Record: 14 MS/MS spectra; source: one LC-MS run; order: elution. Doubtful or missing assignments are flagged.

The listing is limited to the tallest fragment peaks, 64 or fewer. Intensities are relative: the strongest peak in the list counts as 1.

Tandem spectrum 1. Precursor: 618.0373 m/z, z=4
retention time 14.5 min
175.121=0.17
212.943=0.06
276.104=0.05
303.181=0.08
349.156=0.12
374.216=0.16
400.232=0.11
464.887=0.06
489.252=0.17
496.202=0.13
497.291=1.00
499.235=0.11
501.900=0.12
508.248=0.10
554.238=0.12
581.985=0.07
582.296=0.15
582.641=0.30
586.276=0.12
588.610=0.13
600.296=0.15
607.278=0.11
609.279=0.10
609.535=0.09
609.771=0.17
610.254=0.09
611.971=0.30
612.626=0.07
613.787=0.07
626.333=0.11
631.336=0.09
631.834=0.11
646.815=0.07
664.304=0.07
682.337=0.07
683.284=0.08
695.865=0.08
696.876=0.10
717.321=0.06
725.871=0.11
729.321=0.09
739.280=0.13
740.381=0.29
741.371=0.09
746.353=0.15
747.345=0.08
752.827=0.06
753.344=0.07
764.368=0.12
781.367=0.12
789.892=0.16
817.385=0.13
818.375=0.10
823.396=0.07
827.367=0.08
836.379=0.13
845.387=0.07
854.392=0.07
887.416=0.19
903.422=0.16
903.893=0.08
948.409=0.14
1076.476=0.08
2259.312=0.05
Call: QGNRDENQSINHQMAQEDAQR
Certainty: 0.90
Monoisotopic mass: 2468.0847 Da
Protein's organism: Homo sapiens
Precursor neutral mass: 2468.120 Da
Cleavage: one end was not made by the enzyme
Assignments: y1 (175.121), y2 (303.181), y3 (374.216), y4 (489.252), b5-NH3 (554.238), y10 2+ (607.278), precursor-NH3 4+ (613.787), y11 2+ (664.304), b6-NH3 (683.284), y6-NH3 (729.321), y6 (746.353), b13-NH3 2+ (752.827), y13 2+ (764.368), y7 (817.385), y8 (948.409), y9 (1076.476)

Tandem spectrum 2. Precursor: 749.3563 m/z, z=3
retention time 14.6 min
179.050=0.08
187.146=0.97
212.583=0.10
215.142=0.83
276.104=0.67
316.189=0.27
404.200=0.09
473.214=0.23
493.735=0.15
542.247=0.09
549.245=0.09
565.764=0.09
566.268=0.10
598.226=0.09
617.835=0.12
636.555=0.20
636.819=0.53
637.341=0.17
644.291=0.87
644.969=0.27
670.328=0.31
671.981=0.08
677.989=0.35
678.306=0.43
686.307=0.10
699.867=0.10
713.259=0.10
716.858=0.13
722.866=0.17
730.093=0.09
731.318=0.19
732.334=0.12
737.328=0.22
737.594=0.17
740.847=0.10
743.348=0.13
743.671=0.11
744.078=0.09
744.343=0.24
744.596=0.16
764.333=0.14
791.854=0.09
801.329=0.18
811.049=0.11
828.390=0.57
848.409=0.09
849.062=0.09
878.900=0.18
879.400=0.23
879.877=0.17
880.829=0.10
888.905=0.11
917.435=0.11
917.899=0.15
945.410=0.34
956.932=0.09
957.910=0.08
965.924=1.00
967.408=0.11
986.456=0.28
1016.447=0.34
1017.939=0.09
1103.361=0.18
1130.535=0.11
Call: TLTPGGHAEHDGKPFC(cam)HKPC(cam)
Certainty: 0.90
Monoisotopic mass: 2245.0157 Da
Protein's organism: Homo sapiens
Precursor neutral mass: 2245.047 Da
Cleavage: one end was not made by the enzyme
Assignments: y1 (179.050), a2 (187.146), b2 (215.142), y2 (276.104), b3 (316.189), y3 (404.200), y7 2+ (473.214), int(PGGHAE) (549.245), y9 2+ (565.764), y9 2+ M+1 (566.268), y17 3+ (644.291), precursor-H2O 3+ (743.348), precursor-NH3 3+ (743.671), y13 2+ (791.854), y15-H2O 2+ (879.877), y15 2+ (888.905), y7 (945.410), y17-H2O 2+ (956.932), y17 2+ (965.924), y18 2+ (1016.447), y9 (1130.535)

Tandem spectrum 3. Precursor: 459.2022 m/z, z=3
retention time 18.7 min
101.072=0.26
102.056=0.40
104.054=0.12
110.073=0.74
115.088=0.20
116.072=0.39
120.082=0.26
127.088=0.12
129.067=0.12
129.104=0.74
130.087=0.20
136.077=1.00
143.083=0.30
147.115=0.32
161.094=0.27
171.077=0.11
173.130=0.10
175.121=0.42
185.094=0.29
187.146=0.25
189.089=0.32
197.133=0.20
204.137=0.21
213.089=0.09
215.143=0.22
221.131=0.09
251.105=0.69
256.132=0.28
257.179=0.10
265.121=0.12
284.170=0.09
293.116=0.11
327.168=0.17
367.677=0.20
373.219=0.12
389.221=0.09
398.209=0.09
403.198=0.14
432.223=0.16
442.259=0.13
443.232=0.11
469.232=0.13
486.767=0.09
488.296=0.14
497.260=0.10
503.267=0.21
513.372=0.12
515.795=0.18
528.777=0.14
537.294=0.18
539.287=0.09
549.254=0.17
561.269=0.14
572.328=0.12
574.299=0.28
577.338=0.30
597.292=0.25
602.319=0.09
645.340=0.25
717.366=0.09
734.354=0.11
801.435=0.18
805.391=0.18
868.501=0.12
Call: DYYEAHQMYR
Certainty: 0.90
Monoisotopic mass: 1374.5663 Da
Protein's organism: Homo sapiens
Precursor neutral mass: 1374.585 Da
Cleavage: one end was not made by the enzyme
Assignments: immonium Q (101.072), immonium E (102.056), immonium M (104.054), immonium H (110.073), immonium Y (136.077), y1 (175.121), a2 (251.105), y5 2+ (367.677), y6 2+ (403.198), y3 (469.232), y8 2+ (549.254), y4 (597.292), y5 (734.354), y6 (805.391)

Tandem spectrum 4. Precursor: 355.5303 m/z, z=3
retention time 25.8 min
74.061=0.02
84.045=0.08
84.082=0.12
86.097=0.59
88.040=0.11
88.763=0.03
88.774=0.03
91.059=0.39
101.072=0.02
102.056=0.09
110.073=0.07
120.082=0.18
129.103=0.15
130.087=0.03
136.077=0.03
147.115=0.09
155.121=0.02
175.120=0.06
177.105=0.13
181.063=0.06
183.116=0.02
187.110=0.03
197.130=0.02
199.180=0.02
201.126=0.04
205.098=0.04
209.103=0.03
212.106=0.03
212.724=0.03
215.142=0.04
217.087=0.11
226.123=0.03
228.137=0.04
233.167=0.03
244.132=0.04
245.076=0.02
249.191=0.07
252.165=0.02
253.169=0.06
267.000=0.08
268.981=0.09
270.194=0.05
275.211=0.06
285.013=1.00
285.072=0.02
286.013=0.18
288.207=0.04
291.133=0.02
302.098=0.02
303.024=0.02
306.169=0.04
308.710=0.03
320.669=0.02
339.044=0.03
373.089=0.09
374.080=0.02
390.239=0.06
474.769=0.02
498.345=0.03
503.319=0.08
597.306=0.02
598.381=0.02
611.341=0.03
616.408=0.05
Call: DEGFLLDKK
Certainty: 0.90
Monoisotopic mass: 1063.5550 Da
Protein's organism: Homo sapiens
Precursor neutral mass: 1063.569 Da
Cleavage: one end was not made by the enzyme
Assignments: y1 2+ (74.061), immonium E-H2O (84.045), immonium K-NH3 (84.082), immonium L/I (86.097), a1 (88.040), immonium E (102.056), immonium F (120.082), y1-H2O (129.103), y1-NH3 (130.087), y1 (147.115), y3-NH3 2+ (187.110), a2 (217.087), b2 (245.076), y4 2+ (252.165), y2 (275.211), b3 (302.098), y5 2+ (308.710), y3 (390.239), y4 (503.319), y5 (616.408)

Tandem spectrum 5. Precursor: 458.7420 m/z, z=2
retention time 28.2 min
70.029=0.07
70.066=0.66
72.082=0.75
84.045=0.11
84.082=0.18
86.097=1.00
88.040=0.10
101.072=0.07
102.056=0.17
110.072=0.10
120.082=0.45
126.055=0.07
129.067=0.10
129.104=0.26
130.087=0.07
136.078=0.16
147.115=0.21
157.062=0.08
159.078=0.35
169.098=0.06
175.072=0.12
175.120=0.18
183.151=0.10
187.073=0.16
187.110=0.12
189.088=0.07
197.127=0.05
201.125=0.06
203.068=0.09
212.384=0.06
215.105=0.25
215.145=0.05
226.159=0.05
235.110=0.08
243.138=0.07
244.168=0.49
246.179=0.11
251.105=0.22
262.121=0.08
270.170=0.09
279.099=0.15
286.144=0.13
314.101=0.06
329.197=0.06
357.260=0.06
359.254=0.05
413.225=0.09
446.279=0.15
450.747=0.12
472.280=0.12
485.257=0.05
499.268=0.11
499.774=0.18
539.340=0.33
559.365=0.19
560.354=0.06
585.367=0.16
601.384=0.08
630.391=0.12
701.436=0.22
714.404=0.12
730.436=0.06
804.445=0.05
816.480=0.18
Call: DSEPVLEK
Certainty: 0.25
Precursor neutral mass: 915.469 Da
Assignments: immonium P (70.066), immonium V (72.082), immonium E-H2O (84.045), immonium K-NH3 (84.082), immonium L/I (86.097), a1 (88.040), immonium E (102.056), y1-H2O (129.104), y1-NH3 (130.087), y1 (147.115), a2 (175.072), b2 (203.068), b3-H2O (314.101), y5 (585.367), y6 (714.404)

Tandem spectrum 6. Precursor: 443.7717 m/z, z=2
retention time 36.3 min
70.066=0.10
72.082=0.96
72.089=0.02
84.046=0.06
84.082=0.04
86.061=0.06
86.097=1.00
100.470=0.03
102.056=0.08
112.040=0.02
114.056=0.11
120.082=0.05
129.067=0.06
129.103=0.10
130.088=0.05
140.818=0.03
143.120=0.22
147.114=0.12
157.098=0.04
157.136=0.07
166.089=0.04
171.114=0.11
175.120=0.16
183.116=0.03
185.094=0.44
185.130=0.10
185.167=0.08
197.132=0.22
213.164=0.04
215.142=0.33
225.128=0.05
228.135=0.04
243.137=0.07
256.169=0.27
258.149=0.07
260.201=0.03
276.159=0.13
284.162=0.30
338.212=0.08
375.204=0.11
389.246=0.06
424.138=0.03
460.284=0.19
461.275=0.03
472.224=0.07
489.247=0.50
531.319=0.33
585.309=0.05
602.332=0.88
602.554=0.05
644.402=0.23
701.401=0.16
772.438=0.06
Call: EILAALEK
Certainty: 0.99
Monoisotopic mass: 885.5171 Da
Precursor neutral mass: 885.529 Da
Cleavage: one end was not made by the enzyme
Assignments: immonium E-H2O (84.046), immonium K-NH3 (84.082), immonium L/I (86.097), a1 (102.056), y1-H2O (129.103), y1-NH3 (130.088), y1 (147.114), a2 (215.142), b2-H2O (225.128), b2 (243.137), int(LAA) (256.169), y2-H2O (258.149), y2 (276.159), b3-H2O (338.212), y3 (389.246), y4 (460.284), y5 (531.319), y6 (644.402)

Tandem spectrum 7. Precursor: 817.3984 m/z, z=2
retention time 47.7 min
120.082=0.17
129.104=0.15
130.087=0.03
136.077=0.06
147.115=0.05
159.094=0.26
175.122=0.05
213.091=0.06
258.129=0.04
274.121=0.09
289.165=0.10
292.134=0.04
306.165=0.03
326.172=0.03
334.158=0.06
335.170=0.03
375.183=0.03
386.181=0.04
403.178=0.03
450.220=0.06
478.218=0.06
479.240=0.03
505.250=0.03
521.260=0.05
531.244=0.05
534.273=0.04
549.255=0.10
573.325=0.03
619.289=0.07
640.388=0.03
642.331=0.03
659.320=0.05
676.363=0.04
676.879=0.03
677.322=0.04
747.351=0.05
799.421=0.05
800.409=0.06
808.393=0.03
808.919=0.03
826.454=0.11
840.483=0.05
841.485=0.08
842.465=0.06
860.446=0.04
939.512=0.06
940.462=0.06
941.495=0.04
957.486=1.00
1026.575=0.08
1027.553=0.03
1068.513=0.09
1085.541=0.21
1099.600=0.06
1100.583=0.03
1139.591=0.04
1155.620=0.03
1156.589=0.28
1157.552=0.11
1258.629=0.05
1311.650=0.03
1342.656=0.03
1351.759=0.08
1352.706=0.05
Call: GSFWAQPLQNTDNR
Certainty: 0.99
Monoisotopic mass: 1632.7645 Da
Protein's organism: Homo sapiens
Precursor neutral mass: 1632.782 Da
Cleavage: one end was not made by the enzyme
Assignments: immonium F (120.082), immonium W (159.094), y1 (175.122), int(WA) (258.129), b3-H2O (274.121), y2 (289.165), b3 (292.134), int(FW-CO) (306.165), int(FW) (334.158), y3-H2O (386.181), a4 (450.220), b4 (478.218), y8 2+ (479.240), y4 (505.250), a5 (521.260), b5-H2O (531.244), y9-H2O 2+ (534.273), b5 (549.255), y5 (619.289), b6 (677.322), y6 (747.351), precursor-H2O 2+ (808.393), y7 (860.446), y8-NH3 (940.462), y8 (957.486), y9-NH3 (1068.513), y9 (1085.541), y10 (1156.589), y11 (1342.656)

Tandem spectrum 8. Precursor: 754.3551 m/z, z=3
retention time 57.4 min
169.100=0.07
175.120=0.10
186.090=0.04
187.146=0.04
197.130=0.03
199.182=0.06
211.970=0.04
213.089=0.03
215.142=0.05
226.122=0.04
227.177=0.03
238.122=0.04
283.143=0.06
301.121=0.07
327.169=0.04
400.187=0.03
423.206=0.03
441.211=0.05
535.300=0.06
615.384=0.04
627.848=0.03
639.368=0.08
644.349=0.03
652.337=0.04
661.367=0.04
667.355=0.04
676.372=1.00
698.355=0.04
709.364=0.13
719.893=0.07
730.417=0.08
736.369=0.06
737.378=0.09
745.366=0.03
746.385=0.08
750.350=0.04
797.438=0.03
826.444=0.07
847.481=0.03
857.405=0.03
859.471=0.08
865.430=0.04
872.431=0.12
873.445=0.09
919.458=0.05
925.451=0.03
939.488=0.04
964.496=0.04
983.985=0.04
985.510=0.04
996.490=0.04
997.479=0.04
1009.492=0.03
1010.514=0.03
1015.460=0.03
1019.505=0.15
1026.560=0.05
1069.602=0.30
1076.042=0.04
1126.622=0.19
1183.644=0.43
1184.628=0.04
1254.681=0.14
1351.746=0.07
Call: TINQGQEDEMEIYGYNLSR via the M+1 peak
Certainty: 0.90
Monoisotopic mass: 2259.0114 Da
Protein's organism: Homo sapiens
Precursor neutral mass: 2260.043 Da (M+1 peak)
Assignments: y1 (175.120), a2 (187.146), b2-H2O (197.130), b2 (215.142), y5 (652.337), y6 (709.364), y7 (872.431), y8 (985.510)

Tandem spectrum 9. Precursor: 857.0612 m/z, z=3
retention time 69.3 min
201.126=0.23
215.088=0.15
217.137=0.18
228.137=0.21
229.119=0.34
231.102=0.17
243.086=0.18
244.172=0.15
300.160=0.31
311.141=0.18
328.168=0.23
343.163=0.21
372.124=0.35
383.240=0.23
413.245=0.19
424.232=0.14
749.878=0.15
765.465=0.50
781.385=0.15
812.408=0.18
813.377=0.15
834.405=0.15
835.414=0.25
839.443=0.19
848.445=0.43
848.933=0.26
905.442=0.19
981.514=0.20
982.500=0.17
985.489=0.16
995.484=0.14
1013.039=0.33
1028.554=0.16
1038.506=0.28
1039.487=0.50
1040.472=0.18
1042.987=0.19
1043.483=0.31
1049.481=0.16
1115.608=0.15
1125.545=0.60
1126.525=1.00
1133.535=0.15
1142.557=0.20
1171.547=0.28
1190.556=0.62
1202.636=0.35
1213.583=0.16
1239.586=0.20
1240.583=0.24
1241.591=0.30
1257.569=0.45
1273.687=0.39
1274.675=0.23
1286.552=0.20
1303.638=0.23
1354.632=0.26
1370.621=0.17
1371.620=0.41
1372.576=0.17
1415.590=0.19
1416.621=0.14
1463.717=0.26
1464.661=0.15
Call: C(pyrocam)VELDC(cam)WDGKGEDQEPIITHGK
Certainty: 0.40
Precursor neutral mass: 2568.162 Da
Assignments: a2 (215.088), b2 (243.086), b3 (372.124), y7 2+ (383.240), y4-H2O (424.232), y7 (765.465), y15 2+ (812.408), y16 2+ (905.442), y18 2+ (1042.987), y18 2+ M+1 (1043.483), y21 2+ (1213.583)

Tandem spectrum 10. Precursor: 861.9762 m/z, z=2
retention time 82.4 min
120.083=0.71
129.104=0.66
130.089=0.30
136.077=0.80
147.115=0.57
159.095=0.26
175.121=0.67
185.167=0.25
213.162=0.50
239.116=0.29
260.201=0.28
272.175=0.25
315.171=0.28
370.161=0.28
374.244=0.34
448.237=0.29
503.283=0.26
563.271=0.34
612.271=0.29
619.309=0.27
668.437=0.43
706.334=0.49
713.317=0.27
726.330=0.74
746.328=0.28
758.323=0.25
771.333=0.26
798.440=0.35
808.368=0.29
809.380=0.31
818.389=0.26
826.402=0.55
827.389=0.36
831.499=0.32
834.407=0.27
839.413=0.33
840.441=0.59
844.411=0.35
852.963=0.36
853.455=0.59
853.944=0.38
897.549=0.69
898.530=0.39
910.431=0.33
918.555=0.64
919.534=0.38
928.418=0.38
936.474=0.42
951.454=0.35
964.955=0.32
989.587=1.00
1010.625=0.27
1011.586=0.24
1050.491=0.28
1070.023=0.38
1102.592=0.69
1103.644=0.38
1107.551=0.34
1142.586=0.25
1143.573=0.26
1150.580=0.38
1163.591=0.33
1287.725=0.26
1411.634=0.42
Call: WGSGSHTLPALLENLK
Certainty: 0.90
Monoisotopic mass: 1721.9101 Da
Protein's organism: Homo sapiens
Precursor neutral mass: 1721.938 Da
Cleavage: one end was not made by the enzyme
Assignments: y1-H2O (129.104), y1-NH3 (130.089), y1 (147.115), immonium W (159.095), y2 (260.201), b4-H2O (370.161), y3 (374.244), y4 (503.283), b7 (713.317), b8-H2O (808.368), b8 (826.402), precursor-H2O 2+ (852.963), precursor-NH3 2+ (853.455), y8 (897.549), y9 (1010.625), b11 (1107.551)

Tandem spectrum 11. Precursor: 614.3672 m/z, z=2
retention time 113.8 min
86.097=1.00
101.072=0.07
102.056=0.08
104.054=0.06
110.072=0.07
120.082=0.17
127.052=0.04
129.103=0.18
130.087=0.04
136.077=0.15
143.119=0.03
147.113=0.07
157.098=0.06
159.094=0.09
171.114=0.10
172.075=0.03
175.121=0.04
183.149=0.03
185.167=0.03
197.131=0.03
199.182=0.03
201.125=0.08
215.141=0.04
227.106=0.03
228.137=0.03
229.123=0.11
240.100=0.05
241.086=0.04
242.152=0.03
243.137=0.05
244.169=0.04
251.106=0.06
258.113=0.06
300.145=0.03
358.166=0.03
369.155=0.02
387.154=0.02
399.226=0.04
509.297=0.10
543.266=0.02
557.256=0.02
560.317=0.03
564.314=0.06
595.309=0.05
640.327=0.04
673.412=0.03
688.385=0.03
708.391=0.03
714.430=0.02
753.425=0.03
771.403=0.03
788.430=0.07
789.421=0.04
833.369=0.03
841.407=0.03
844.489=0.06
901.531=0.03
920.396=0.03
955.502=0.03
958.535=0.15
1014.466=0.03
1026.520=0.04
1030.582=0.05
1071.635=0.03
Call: GVLGLDLWQVK
Certainty: 0.99
Monoisotopic mass: 1226.7023 Da
Protein's organism: Homo sapiens
Precursor neutral mass: 1226.720 Da
Cleavage: one end was not made by the enzyme
Assignments: immonium L/I (86.097), immonium Q (101.072), a2 (129.103), y1-NH3 (130.087), int(LG-CO) (143.119), y1 (147.113), b2 (157.098), immonium W (159.094), int(LG) (171.114), int(QV) (228.137), int(LGLD) (399.226), y4 (560.317), y5 (673.412), y6-NH3 (771.403), y6 (788.430), y7 (901.531), y8 (958.535), y9 (1071.635)

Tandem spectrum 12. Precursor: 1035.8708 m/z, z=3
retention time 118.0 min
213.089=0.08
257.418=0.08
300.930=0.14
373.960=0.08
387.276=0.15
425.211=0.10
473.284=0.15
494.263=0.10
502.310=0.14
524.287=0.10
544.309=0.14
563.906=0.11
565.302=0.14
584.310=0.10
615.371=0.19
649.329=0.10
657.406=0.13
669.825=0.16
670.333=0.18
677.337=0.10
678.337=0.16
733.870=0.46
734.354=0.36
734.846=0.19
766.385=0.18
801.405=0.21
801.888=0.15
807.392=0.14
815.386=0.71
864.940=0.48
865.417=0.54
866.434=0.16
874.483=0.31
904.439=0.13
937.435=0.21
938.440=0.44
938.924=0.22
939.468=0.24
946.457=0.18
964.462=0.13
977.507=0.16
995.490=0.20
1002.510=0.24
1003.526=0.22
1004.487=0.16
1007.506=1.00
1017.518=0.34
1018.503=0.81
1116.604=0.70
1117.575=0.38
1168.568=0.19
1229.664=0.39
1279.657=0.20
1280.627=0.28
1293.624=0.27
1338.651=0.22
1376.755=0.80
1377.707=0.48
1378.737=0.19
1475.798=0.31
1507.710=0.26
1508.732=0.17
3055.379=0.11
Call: MHRPLMVQTEDQYVFLNQC(cam)VLDIVR via the M+1 peak
Certainty: 0.90
Monoisotopic mass: 3103.5406 Da
Protein's organism: Homo sapiens
Precursor neutral mass: 3104.591 Da (M+1 peak)
Assignments: y3 (387.276), b3 (425.211), y4 (502.310), y5 (615.371), b11 2+ (669.825), b11 2+ M+1 (670.333), b6 (766.385), b13 2+ (815.386), y7 (874.483), b15 2+ (938.440), y9 (1116.604), y10 (1229.664), b21-NH3 2+ (1293.624), b11 (1338.651), y11 (1376.755), y12 (1475.798)

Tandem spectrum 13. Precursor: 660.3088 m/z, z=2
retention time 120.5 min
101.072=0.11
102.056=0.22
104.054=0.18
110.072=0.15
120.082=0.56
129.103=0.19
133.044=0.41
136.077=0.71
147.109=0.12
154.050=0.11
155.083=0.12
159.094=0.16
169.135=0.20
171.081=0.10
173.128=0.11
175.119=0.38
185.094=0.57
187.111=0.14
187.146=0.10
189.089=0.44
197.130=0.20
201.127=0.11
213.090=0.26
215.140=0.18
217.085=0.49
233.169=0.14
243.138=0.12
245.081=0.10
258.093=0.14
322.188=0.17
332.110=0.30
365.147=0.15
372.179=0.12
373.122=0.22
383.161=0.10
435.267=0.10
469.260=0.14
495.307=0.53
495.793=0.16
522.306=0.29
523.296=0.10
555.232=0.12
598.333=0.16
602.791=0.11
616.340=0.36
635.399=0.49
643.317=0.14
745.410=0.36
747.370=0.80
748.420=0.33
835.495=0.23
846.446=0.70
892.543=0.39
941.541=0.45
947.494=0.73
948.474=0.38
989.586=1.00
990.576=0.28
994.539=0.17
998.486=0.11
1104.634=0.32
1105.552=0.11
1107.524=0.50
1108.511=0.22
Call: DPC(cam)TVMFFFR
Certainty: 0.99
Monoisotopic mass: 1318.5839 Da
Protein's organism: Homo sapiens
Precursor neutral mass: 1318.603 Da
Cleavage: one end was not made by the enzyme
Assignments: immonium M (104.054), immonium F (120.082), immonium C(cam) (133.044), y1 (175.119), a2 (185.094), b2 (213.090), y2 (322.188), b3 (373.122), y3 (469.260), b5-H2O (555.232), y9 2+ (602.791), y4 (616.340), y5 (747.370), y6 (846.446), y7 (947.494), y8 (1107.524)

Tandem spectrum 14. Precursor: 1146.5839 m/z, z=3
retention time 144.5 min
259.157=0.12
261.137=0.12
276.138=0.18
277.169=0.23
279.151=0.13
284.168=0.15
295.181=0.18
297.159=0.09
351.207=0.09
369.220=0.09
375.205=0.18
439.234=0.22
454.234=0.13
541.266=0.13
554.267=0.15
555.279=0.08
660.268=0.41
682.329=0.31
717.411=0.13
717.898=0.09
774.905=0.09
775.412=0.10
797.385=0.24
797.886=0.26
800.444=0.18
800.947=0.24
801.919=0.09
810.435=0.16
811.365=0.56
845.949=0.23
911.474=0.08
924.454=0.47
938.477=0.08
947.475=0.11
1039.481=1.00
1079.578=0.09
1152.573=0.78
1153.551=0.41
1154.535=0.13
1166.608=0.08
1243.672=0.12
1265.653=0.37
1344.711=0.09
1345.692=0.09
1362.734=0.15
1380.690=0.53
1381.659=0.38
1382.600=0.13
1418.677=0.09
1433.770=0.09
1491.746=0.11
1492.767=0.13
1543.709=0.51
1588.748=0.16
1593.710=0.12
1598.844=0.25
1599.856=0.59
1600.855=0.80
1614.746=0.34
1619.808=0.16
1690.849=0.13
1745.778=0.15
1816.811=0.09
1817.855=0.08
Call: AADPVSPLLHELTFQAMAYDLLDIEQDTYR via the M+2 peak
Certainty: 0.99
Monoisotopic mass: 3434.6704 Da
Protein's organism: Homo sapiens
Precursor neutral mass: 3436.730 Da (M+2 peak)
Assignments: int(FQ) (276.138), y3 (439.234), b5 (454.234), b6 (541.266), y4 (554.267), y11-NH3 2+ (682.329), b15-NH3 2+ (801.919), b15 2+ (810.435), y6 (811.365), b16 2+ (845.949), b17 2+ (911.474), y7 (924.454), b18-NH3 2+ (938.477), y8 (1039.481), y9 (1152.573), y19 2+ (1153.551), b12 (1243.672), y10 (1265.653), b13 (1344.711), y11 (1380.690), y25 2+ (1491.746), y12 (1543.709), y13 (1614.746), b16 (1690.849), y14 (1745.778), y15 (1816.811)

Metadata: The biological material was derived from Homo sapiens. Proteins were cut into peptides with trypsin. Fragmentation was carried out by HCD, with Q Exactive as the instrument.